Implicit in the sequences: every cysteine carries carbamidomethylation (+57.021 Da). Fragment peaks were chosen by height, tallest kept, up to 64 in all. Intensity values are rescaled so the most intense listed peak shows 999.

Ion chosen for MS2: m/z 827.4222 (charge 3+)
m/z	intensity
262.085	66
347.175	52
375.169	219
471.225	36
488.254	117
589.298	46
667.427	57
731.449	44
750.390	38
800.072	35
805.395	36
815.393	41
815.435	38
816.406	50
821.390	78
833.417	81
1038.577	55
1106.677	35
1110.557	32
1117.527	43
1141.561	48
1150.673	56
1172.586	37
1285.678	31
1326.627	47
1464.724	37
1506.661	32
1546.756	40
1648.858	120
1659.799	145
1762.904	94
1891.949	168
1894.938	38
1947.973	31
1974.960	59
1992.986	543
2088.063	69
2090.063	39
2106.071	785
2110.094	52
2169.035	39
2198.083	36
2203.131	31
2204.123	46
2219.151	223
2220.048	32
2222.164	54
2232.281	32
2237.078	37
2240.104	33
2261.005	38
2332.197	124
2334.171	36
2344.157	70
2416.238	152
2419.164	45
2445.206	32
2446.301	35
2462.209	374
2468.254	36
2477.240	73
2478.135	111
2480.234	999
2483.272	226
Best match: M[Oxidation]NILTENFNTPYHSAPFNIIK
P(correct): 90%
Modifications: oxidation on M1
Chemical formula: C113H170N28O33S
Precursor mass error: +9.7 ppm
Explained intensity: 56%
Backbone bonds with an ion: 7 of 20
Observed mass: 2479.245 Da
Residues whose order the peaks leave open: M1-N2, F8-A15, P16-K21
Fragment matches: {"731.449": "y6", "1648.858": "y14", "1762.904": "y15 +N", "1891.949": "y16 +E", "1992.986": "y17 +T", "2106.071": "y18 +L", "2219.151": "y19 +I", "262.085": "b2 +M[Oxidation]N", "375.169": "b3 +I", "488.254": "b4 +L", "589.298": "b5 +T", "816.406": "y14-NH3^2", "1974.960": "y17-H2O", "2088.063": "y18-H2O", "471.225": "b4-NH3", "347.175": "a3", "2480.234": "p"}

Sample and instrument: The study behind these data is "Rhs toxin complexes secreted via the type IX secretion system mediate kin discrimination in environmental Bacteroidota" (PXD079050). The sample was prepared from Chryseobacterium nematophagum. Conditions of this sample: material: culture supernatant (secreted proteins); time: overnight culture; extract: TCA precipitation. The proteins underwent trypsin digestion. Instrument of acquisition: timsTOF HT.